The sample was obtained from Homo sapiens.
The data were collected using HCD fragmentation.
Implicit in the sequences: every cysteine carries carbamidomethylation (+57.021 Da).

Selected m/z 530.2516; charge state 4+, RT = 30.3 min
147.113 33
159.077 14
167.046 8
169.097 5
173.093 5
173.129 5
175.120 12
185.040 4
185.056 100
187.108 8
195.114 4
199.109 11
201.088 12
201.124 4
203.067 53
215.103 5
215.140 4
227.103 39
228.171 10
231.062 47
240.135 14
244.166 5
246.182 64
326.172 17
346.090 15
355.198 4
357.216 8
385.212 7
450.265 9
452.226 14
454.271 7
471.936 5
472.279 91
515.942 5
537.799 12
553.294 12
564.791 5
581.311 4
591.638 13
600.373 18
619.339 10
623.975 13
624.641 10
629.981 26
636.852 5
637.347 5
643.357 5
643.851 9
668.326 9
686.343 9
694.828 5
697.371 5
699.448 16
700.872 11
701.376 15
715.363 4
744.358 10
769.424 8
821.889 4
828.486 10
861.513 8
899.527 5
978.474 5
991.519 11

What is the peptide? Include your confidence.
* DDDDDEKKEEAEVKPEVK (very high)

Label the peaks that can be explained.
147.113 y1+; 246.182 y2+; 472.279 y4+; 600.373 y5+; 699.448 y6+; 828.486 y7+; 899.527 y8+; 450.265 y8++; 643.357 y11++; 471.936 y12+++; 553.294 y14+++; 591.638 y15+++; 629.981 y16+++; 668.326 y17+++; 231.062 b2+; 346.090 b3+; 228.171 y2-H2O+; 357.216 y3-H2O+; 454.271 y4-H2O+; 203.067 a2+; 173.093 int(EA-CO); 199.109 int(PE-CO); 201.088 int(EA); 227.103 int(PE); 326.172 int(PEV); 355.198 int(KPE)

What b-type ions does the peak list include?
b2 and b3.